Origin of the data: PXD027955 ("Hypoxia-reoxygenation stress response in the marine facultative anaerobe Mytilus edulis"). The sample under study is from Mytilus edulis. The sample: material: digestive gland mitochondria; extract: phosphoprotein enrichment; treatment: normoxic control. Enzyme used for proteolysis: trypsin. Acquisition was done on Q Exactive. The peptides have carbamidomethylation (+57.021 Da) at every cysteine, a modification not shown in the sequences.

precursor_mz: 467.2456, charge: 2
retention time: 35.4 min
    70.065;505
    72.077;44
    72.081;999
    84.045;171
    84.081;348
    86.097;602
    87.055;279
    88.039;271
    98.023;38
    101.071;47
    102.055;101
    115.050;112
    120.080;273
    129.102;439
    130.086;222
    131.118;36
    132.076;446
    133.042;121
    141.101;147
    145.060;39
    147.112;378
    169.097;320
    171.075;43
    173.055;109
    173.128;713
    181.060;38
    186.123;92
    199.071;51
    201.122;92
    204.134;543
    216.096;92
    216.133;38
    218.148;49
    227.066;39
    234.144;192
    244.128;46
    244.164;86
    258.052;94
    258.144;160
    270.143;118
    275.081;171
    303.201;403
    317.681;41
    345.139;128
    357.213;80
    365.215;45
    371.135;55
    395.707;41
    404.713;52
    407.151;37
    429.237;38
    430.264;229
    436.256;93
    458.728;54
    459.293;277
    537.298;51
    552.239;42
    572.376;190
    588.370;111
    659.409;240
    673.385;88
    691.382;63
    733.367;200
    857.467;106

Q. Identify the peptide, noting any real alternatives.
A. NCSLGVVGK
Probability: 99%

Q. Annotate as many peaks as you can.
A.
72.08,imm. V
84.08,imm. K-NH3
86.10,imm. L/I
87.06,a(1)
129.10,y(1)-H2O
130.09,y(1)-NH3
133.04,imm. C(cam)
147.11,y(1)
186.12,y(2)-H2O
204.13,y(2)
258.05,b(2)-NH3
258.14,int(SLG)
275.08,b(2)
303.20,y(3)
357.21,int(SLGV)
458.73,p-NH3++
459.29,y(5)
572.38,y(6)
659.41,y(7)

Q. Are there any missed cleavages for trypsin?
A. Zero missed sites.

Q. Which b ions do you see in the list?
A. b2.

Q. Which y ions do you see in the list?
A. y1, y2, y3, y5, y6 and y7.

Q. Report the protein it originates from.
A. Proteasome subunit alpha type (MEDL_52999, A0A8S3UDK6), residues 209 to 217; number of other genes with the same peptide: 1.